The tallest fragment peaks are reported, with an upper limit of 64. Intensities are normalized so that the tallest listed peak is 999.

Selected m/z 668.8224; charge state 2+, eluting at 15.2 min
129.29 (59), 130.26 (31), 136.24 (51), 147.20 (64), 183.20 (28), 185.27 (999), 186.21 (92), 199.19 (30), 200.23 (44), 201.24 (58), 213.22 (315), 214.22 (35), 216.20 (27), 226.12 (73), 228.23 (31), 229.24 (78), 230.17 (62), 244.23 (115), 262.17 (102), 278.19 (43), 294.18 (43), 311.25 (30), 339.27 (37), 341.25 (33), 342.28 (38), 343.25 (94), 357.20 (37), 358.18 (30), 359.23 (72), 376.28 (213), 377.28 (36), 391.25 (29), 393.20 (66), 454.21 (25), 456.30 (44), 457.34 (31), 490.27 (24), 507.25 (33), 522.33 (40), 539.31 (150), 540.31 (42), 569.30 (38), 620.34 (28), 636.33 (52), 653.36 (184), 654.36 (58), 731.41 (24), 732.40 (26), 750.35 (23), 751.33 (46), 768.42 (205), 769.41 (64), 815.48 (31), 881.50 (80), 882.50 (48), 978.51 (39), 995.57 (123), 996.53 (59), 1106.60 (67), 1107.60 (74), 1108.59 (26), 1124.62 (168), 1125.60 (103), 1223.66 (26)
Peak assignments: 147.20: y1 +K; 262.17: y2 +D; 376.28: y3 +N; 539.31: y4 +Y; 653.36: y5 +N; 768.42: y6 +D; 881.50: y7 +L; 995.57: y8 +N; 1124.62: y9 +E; 1223.66: y10 +V; 213.22: b2 +LV; 342.28: b3 +E; 456.30: b4 +N; 569.30: b5 +L; 129.29: y1-H2O; 244.23: y2-H2O; 359.23: y3-NH3; 522.33: y4-NH3; 636.33: y5-NH3; 750.35: y6-H2O; 751.33: y6-NH3; 978.51: y8-NH3; 1106.60: y9-H2O; 1107.60: y9-NH3; 185.27: a2; 136.24: Y immonium; 377.28: y3 M+1; 540.31: y4 M+1; 654.36: y5 M+1; 769.41: y6 M+1; 882.50: y7 M+1; 996.53: y8 M+1; 1108.59: y9-NH3 M+1; 1125.60: y9 M+1
Ranking: {"LVENLDNYNDK": "99%"}
Mods: none
Mass error: -0.3 ppm
Matched intensity: 75%
Bonds covered: 10 of 10
Cleavage: one end was not made by the enzyme

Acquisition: Biological source: Apis mellifera. The sample: material: hemocytes; extract: cell-surface tryptic shaving peptides. Proteins were digested with trypsin. Acquisition details: instrument Orbitrap Exploris 240, fragmentation HCD. Fragments were measured at unit resolution, so match them within 0.5 m/z.